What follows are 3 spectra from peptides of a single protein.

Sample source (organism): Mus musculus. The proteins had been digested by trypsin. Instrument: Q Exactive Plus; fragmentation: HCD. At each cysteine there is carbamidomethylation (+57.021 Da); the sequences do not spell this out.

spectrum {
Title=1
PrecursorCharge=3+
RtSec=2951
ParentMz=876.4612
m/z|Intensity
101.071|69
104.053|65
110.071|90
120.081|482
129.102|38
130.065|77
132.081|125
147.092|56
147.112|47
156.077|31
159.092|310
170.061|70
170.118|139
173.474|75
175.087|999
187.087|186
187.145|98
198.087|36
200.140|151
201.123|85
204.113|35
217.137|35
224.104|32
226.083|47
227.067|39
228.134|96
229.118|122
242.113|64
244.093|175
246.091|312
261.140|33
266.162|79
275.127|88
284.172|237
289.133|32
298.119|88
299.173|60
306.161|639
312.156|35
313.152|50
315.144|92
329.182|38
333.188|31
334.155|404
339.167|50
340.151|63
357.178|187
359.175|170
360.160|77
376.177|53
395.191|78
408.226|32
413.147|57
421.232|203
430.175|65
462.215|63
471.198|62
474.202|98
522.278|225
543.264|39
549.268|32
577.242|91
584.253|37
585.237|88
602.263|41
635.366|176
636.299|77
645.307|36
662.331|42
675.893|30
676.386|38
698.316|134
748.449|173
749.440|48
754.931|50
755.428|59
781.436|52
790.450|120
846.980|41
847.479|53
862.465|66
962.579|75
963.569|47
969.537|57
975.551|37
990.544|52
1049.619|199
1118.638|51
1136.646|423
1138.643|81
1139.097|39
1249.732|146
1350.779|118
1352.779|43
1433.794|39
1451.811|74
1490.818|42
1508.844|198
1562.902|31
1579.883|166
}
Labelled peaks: 101.071: imm Q, 104.053: imm M, 110.071: imm H, 120.081: imm F, 129.102: y1-H2O, 147.112: y1, 159.092: imm W, 200.140: int NI-CO, 201.123: int LS, 228.134: int NI, 229.118: int DL, 244.093: int QD, 246.091: int MN, 266.162: y2-H2O, 275.127: int HH, 284.172: y2, 299.173: int NIA, 306.161: a2, 315.144: int WQ, 334.155: b2, 357.178: int QDL, 359.175: int LMN, 360.160: int DLM, 376.177: int THH, 421.232: y3, 430.175: int WQD, 462.215: b3, 474.202: int DLMN, 522.278: y4, 577.242: b4, 635.366: y5, 675.893: y11^2, 748.449: y6, 754.931: y13^2, 755.428: y13^2+i, 781.436: y14-H2O^2, 790.450: y14^2, 846.980: y15^2, 847.479: y15^2+i, 962.579: y7, 969.537: y17^2, 1049.619: y8, 1118.638: y9-H2O, 1136.646: y9, 1139.097: y20-NH3^2, 1249.732: y10, 1350.779: y11, 1451.811: y12, 1490.818: y13-H2O, 1508.844: y13, 1579.883: y14
Possible peptides:
1. FWQDLMNIAGTTLSSK[hydroxyisobutyryl]LLTHHK (90%)

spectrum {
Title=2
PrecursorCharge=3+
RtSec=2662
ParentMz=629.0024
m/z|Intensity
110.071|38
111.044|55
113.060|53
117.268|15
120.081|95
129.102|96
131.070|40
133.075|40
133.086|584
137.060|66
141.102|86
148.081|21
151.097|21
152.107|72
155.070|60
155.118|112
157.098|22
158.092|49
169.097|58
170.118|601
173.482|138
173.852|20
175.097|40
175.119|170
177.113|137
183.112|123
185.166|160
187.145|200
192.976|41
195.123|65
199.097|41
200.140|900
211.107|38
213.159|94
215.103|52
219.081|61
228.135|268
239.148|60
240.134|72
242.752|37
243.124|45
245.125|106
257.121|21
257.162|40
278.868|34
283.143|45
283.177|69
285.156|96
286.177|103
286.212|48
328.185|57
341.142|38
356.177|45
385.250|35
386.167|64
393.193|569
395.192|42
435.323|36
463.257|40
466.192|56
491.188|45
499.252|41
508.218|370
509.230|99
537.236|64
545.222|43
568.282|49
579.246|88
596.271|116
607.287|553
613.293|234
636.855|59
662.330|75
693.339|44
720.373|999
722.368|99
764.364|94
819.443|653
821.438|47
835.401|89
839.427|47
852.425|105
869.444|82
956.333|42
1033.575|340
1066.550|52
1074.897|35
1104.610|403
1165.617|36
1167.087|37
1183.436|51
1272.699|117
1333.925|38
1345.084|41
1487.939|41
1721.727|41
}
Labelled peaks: 129.102: int GV-CO, 141.102: int PA-CO, 157.098: int GV, 158.092: y1-NH3, 169.097: int PA, 175.119: y1, 185.166: int VL-CO, 200.140: a2, 211.107: b2-NH3, 213.159: int VL, 215.103: int VD, 219.081: int MS, 228.135: b2, 240.134: int PAA, 245.125: y2-NH3, 257.162: a3, 285.156: b3, 286.177: int AK[hydroxyisobutyryl], 328.185: int LVD, 386.167: int GVDN, 393.193: y3, 491.188: y4-NH3, 499.252: b5, 508.218: y4, 596.271: b6-NH3, 607.287: y5, 613.293: b6, 636.855: y11^2, 720.373: y6, 764.364: b8-NH3, 819.443: y7, 835.401: b9-NH3, 852.425: b9, 1033.575: y8, 1066.550: b10, 1104.610: y9, 1165.617: b11, 1272.699: y11
Possible peptides:
1. NIGVDNPAAK[hydroxyisobutyryl]VLVDMSR (90%)

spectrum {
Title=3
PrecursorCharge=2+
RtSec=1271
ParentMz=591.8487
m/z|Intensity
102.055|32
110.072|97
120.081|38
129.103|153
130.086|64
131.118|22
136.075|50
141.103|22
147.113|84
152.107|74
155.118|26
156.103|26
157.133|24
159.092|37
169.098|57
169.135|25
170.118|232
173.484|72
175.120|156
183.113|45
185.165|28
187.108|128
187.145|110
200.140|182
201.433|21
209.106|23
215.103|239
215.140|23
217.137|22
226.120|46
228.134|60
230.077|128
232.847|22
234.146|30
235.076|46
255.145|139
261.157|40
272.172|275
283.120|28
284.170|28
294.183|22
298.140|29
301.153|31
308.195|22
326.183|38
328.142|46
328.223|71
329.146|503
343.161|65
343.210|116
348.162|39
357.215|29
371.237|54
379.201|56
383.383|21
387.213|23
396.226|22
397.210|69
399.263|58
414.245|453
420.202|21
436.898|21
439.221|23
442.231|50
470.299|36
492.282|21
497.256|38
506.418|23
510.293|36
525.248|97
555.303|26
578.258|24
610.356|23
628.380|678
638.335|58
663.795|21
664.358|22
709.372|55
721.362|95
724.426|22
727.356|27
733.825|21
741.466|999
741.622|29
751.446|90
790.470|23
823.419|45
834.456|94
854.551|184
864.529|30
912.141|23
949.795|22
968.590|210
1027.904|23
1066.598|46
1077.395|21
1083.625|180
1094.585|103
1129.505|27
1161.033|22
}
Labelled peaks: 141.103: int AP-CO, 169.098: int AP, 175.120: y1, 187.108: a2, 200.140: int NI-CO, 215.103: b2, 228.134: int NI, 230.077: int DN, 255.145: y2-NH3, 272.172: y2, 301.153: a3, 326.183: y3-NH3, 328.223: int IK[hydroxyisobutyryl], 329.146: b3, 343.161: int DNI, 343.210: y3, 357.215: int K[hydroxyisobutyryl]AA, 371.237: y6^2, 399.263: int IK[hydroxyisobutyryl]A, 414.245: y4, 442.231: b4, 470.299: int IK[hydroxyisobutyryl]AA, 628.380: y5, 741.466: y6, 854.551: y7, 968.590: y8, 1066.598: y9-NH3, 1083.625: y9
Possible peptides:
1. VDNIIK[hydroxyisobutyryl]AAPR (90%)

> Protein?
T-complex protein 1 subunit beta (Cct2, P80314).

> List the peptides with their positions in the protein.
NIGVDNPAAKVLVDMSR (73-89), FWQDLMNIAGTTLSSKLLTHHK (155-176), VDNIIKAAPR (517-526).

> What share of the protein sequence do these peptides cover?
Coverage 9% (49/535 residues).